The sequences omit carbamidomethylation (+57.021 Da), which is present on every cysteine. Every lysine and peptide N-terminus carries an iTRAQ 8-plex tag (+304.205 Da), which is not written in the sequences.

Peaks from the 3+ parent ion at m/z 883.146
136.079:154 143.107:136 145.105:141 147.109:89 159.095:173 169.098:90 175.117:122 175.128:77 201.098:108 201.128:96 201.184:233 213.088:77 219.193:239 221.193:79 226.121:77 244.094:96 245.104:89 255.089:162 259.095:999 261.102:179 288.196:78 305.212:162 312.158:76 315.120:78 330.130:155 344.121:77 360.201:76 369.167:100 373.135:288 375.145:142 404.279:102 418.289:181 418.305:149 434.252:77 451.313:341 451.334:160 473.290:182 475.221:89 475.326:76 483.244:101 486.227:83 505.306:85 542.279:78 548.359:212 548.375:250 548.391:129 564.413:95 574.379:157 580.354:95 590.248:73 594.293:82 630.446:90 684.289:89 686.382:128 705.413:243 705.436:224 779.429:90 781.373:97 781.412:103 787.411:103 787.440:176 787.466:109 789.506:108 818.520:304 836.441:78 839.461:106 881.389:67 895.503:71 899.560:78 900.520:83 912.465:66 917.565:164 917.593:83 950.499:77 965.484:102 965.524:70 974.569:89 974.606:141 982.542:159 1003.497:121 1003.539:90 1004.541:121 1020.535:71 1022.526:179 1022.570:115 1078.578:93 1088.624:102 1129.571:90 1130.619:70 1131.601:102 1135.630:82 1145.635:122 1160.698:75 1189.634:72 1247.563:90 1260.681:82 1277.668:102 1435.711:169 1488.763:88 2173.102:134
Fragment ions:
175.117 y1 +R
360.201 y3 +AN
473.290 y4 +I
686.382 y7 +GGV
787.440 y8 +T
900.520 y9 +L
1088.624 y11 +ST
1145.635 y12 +G
2173.102 y22
418.289 b1 +L
475.326 b2 +G
574.379 b3 +V
705.436 b4 +M
818.520 b5 +L
917.593 b6 +V
974.606 b7 +G
1160.698 b8 +W
899.560 b6-H2O
159.095 imm. W
305.212 cleaved tag
Proposed sequence: LGVMLVGWGGNNGSTLTGGVIANR, almost certain
Chemical formula: C108[13C]7H191N34[15N]O34S | Share of listed intensity explained: 22% | Backbone bonds with an ion: 16 of 23 | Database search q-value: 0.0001 | Precursor neutral mass: 2646.416 Da

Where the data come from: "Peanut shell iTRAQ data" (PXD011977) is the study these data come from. The sample under study is from Arachis hypogaea. The enzyme used for digestion was trypsin. Spectra were acquired on TripleTOF 5600.